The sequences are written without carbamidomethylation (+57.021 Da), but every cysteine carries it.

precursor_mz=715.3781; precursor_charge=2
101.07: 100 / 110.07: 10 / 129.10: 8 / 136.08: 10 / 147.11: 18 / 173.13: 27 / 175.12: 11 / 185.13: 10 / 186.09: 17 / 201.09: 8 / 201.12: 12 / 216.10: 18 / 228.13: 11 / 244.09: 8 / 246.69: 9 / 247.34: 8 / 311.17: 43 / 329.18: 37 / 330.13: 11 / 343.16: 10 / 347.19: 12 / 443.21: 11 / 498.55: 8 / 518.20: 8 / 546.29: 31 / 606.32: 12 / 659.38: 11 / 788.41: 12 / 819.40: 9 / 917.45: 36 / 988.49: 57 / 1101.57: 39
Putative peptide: LSQLAEEIAQEAK
Match probability: 99%
Mods: none | Calculated monoisotopic mass: 1428.7460 Da | Intensity explained: 81% | Bonds covered: 9 of 12 | Source protein: Os08g0476300 protein (Os08g0476300, A0A0P0XH60) | Residues: 49-61 | Organism: Oryza sativa | Neutral mass: 1428.742 Da | Residues whose order the peaks leave open: L1-S2, A9-Q10, E11-A12
Fragment ions: 101.07: imm Q, 129.10: y1-H2O, 147.11: y1, 173.13: a2, 185.13: internal LA, 201.09: internal AE, 201.12: b2, 216.10: internal SQ, 311.17: b3-H2O, 329.18: b3, 330.13: internal AEE, 347.19: y3, 443.21: internal LAEE, 546.29: y5, 606.32: y11-H2O²⁺, 659.38: y6, 788.41: y7, 917.45: y8, 988.49: y9, 1101.57: y10

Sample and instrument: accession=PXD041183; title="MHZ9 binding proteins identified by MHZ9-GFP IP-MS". The sample was obtained from Oryza sativa. The proteins underwent trypsin digestion. The instrument used was Q Exactive.